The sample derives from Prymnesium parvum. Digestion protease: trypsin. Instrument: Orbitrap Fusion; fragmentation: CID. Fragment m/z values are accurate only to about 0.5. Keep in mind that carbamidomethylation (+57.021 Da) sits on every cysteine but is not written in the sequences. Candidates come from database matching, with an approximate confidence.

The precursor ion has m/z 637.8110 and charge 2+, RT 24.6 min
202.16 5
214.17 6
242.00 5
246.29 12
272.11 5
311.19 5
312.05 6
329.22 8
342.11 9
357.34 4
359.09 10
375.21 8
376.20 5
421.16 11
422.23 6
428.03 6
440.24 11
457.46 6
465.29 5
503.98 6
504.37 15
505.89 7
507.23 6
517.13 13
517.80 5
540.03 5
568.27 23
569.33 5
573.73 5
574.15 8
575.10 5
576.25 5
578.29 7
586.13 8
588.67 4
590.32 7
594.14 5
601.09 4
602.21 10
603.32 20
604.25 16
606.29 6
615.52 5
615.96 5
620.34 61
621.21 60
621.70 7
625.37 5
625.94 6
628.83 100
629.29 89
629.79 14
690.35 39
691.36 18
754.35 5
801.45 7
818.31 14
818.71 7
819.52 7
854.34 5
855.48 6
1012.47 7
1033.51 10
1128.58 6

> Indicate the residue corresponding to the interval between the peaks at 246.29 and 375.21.
The step is 128.92; glutamate (E) has residue mass 129.04 and matches it.

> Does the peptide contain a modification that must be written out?
No, nothing to report.

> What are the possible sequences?
QLSQQGEEEVK
Match confidence: confident

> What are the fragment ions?
y_2: 246.29
y_3: 375.21
y_4: 504.37
y_6: 690.35
y_7: 818.31
y_9: 1033.51
y_9²⁺: 517.13
b_3: 329.22
y_7-NH3: 801.45
b_3-H2O: 311.19
b_4-NH3: 440.24
b_5-NH3: 568.27
b_6-NH3: 625.37
b_7-NH3: 754.35
b_9-NH3: 1012.47
a_2: 214.17
precursor-H2O²⁺: 628.83
b_5-NH3 M+1: 569.33
y_6 M+1: 691.36

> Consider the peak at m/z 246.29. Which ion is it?
The ion y_2 gives the peak at m/z 246.29; it corresponds to the last 2 residues (VK), charge 1+.

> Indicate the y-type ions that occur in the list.
y2, y3, y4, y6, y7 and y9.